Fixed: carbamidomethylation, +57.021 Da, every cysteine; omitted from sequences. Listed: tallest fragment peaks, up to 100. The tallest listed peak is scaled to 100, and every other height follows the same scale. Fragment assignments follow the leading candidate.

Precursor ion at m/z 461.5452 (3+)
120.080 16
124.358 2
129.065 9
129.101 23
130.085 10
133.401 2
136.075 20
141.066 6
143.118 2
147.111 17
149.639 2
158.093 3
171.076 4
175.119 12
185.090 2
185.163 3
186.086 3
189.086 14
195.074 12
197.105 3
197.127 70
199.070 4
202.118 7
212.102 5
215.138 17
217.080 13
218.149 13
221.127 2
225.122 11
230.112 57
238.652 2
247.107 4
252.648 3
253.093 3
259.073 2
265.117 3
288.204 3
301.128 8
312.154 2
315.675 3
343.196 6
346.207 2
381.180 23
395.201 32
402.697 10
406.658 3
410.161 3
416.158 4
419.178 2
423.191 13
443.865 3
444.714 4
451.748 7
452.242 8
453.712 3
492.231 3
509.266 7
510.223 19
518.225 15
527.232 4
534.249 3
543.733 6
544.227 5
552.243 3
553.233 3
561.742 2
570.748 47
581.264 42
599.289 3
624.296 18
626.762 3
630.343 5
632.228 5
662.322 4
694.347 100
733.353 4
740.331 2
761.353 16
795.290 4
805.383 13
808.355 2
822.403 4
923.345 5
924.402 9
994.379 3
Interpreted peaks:
  147.11 y1
  218.15 y2
  346.21 y3
  509.27 y4
  624.30 y5
  761.35 y6
  381.18 y6^2
  527.23 y8^2
  570.75 y9^2
  129.10 y1-18
  130.09 y1-17
  453.71 y7-18^2
  518.23 y8-18^2
  561.74 y9-18^2
  225.12 b2-18
  312.15 b3-18
  215.14 a2
  136.08 immonium Y
Top hit: ELSEYHDYQAK (prob. 99%)
Modified residues: none | Chemical formula: C61H87N15O22 | Share of listed intensity explained: 28% | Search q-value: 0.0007 | Taxon: Caenorhabditis elegans | Stretches of unproven order: E1-L2, E4-Y5

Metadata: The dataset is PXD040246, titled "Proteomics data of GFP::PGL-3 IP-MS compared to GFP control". Species: Caenorhabditis elegans. Peptides were produced with trypsin as the protease. Fragment spectra were generated by HCD and measured on Orbitrap Exploris 480.